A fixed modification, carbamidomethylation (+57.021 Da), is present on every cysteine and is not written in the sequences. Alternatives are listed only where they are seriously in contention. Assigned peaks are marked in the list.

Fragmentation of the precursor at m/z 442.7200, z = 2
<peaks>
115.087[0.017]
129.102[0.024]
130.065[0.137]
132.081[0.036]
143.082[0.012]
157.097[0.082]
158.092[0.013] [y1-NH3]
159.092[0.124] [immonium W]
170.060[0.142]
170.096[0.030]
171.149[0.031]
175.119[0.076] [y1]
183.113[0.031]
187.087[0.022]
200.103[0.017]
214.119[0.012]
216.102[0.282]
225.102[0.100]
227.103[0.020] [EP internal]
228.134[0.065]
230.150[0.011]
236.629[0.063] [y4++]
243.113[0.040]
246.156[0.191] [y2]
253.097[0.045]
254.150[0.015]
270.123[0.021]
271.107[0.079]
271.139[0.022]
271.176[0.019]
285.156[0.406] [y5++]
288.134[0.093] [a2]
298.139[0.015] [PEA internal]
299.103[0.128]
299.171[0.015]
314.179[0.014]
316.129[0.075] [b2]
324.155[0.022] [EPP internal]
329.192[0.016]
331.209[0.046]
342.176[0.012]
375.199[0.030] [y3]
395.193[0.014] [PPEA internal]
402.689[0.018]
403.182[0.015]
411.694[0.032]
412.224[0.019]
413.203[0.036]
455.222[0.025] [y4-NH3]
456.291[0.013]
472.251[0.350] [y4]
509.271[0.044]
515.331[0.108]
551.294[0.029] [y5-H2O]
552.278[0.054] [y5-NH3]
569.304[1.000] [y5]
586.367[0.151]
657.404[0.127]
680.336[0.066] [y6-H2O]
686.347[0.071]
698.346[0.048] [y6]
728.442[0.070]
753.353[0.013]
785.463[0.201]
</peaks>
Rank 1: WEPPEAR [good]
Modifications: none | Molecular formula: C40H57N11O12 | Monoisotopic mass: 883.4188 Da | Explained intensity: 53% | Bond coverage: 6 of 6 | Protein: Xaa-Arg dipeptidase (PM20D2, Q8IYS1) | Taxon: Homo sapiens | Measured neutral mass: 883.425 Da | Stretches of unproven order: none

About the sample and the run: Taxon: Homo sapiens. Fragmented using HCD.